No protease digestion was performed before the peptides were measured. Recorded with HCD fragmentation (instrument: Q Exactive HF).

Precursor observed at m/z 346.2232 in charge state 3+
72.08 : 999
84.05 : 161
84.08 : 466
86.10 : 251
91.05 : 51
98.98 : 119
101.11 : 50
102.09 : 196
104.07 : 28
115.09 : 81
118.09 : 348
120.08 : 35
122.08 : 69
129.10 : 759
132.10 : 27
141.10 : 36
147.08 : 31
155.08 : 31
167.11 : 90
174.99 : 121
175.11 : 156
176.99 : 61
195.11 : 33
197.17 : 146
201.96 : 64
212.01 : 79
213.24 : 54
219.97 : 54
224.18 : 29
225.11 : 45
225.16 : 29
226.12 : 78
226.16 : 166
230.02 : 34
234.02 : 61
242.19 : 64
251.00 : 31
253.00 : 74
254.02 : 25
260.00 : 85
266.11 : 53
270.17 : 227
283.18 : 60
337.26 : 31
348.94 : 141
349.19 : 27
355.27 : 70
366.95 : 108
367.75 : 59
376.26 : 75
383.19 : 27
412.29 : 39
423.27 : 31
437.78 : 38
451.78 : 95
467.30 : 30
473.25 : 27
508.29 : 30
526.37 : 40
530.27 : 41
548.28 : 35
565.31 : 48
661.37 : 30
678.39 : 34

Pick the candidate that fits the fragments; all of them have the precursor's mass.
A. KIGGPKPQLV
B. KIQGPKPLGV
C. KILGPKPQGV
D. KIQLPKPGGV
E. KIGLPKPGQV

The peptide is KILGPKPQGV (C).

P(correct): 0.99
Fragment ions: 72.08 V immonium, 84.05 Q-NH3 immonium, 84.08 K-NH3 immonium, 86.10 L/I immonium, 101.11 a1, 118.09 y1, 175.11 y2, 224.18 b2-H2O, 225.16 b2-NH3, 242.19 b2, 283.18 int GPK, 337.26 b3-H2O, 355.27 b3, 367.75 b7++, 383.19 y4-NH3, 412.29 b4, 423.27 b8-NH3++, 451.78 b9-NH3++, 508.29 int PKPQG